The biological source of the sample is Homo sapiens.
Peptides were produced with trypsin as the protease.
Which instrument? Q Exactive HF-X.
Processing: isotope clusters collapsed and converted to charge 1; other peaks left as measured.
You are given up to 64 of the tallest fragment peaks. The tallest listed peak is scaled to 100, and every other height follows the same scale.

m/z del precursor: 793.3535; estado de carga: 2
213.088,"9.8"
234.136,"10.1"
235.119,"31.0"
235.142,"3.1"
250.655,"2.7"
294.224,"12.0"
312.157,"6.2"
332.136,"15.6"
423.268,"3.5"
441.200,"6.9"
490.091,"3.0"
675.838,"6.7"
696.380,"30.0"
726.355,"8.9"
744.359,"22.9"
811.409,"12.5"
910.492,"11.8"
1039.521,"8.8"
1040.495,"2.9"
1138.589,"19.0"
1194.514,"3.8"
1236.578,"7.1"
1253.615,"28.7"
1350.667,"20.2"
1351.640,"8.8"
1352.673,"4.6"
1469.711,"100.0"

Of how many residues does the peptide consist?
Residue count: 13.

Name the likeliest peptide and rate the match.
HPDVEVDGFS[Phospho]ELR[Label:13C(6)] (prob. 99%)

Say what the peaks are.
213.088: internal PD
235.119: b2
294.224: y2
312.157: internal PDV
332.136: b3-18
423.268: y3
441.200: internal PDVE
675.838: y12-98(2+)
696.380: y6-98
744.359: precursor-98(2+)
811.409: y7-98
1039.521: y9-98
1138.589: y10-98
1194.514: b11-98
1236.578: y10
1253.615: y11-98
1350.667: y12-98

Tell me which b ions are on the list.
b2.

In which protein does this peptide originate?
Poly [ADP-ribose] polymerase 1 (PARP1, P09874), residues 66 to 78.